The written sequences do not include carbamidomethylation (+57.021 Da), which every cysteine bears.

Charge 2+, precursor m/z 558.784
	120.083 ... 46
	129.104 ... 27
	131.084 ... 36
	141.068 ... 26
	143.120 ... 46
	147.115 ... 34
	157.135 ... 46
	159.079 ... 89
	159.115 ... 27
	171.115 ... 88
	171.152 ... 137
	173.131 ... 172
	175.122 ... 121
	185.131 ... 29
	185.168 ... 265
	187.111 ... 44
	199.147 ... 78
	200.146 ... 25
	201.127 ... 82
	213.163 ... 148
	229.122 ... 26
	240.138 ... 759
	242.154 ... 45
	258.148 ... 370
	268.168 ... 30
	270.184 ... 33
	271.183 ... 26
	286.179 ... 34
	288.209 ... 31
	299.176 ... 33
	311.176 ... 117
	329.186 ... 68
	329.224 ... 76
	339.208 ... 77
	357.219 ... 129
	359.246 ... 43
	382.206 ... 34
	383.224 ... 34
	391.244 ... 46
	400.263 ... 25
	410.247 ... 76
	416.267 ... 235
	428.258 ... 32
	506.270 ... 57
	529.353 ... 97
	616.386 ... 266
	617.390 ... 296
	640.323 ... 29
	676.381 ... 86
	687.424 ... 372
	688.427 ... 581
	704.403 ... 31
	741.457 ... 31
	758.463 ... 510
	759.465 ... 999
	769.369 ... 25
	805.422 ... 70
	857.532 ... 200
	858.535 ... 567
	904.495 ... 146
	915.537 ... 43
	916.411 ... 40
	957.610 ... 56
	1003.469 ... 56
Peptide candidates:
1) ISFESCVFK, 0.90
Mods: only the fixed ones
Formula: C51H77N11O15S
Calculated monoisotopic mass: 1115.5321 Da
Source protein: Cell division protein FtsA (ftsA, A0A1D2LTL3)
Residues: 126-134
Protein's organism: Brochothrix thermosphacta
Measured neutral mass: 1115.553 Da
Residues the ladder does not order: S5-F8
Matched peaks:
ion	m/z
a2	173.13
b2	201.13
y8	1003.47
imm(F)	120.08
y1	147.12
y5	640.32
y1-H2O	129.10
y6	769.37
Looks chimeric with: ASVVAASLGALR, charge 2, m/z 557.84; its peaks: b2 159.08, y1 175.12, b3 258.15, y2 288.21, b4 357.22, y3 359.25, y4 416.27, b5 428.26, y5 529.35, y6 616.39, y7 687.42, y8 758.46, y9 857.53

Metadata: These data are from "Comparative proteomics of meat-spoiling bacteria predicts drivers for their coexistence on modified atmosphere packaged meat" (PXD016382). Sample details: material: bacterial cells; medium: meat simulation medium; time: exponential growth phase. Proteolysis: trypsin. Fragmentation was carried out by HCD, with Q Exactive HF-X as the instrument.